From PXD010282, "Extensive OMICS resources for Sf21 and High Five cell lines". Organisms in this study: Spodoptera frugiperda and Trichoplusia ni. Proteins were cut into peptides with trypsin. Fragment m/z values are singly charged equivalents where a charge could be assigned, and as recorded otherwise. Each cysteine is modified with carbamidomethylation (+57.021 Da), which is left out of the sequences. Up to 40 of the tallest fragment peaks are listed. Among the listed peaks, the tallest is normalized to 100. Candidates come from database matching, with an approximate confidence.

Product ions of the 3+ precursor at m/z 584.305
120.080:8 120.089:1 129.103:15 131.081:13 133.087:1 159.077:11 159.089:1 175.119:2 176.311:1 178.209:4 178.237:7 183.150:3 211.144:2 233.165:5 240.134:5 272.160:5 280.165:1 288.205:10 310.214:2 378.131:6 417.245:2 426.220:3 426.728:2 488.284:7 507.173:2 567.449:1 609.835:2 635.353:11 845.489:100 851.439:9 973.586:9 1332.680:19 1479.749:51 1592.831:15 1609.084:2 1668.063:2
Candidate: SAIFDDEKPIFAEIR (almost certain, 99%)
Modified residues: none
Molecular formula: C80H123N19O25
Theoretical neutral mass: 1749.8938 Da
Explained intensity: 81%
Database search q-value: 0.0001
Protein match: Ribosomal L1 domain-containing protein CG13096 (LOC113492171, A0A7E5VAL6)
Residues: 108-122
Observed mass: 1749.893 Da
Ions assigned: 175.12 is y1+, 288.21 is y2+, 417.25 is y3+, 488.28 is y4+, 635.35 is y5+, 845.49 is y7+, 973.59 is y8+, 1332.68 is y11+, 1479.75 is y12+, 1592.83 is y13+, 159.08 is b2+, 272.16 is b3+, 131.08 is a2+, 183.15 is int PI-CO, 211.14 is int PI, 378.13 is int FDD, 507.17 is int FDDE, 120.08 is imm F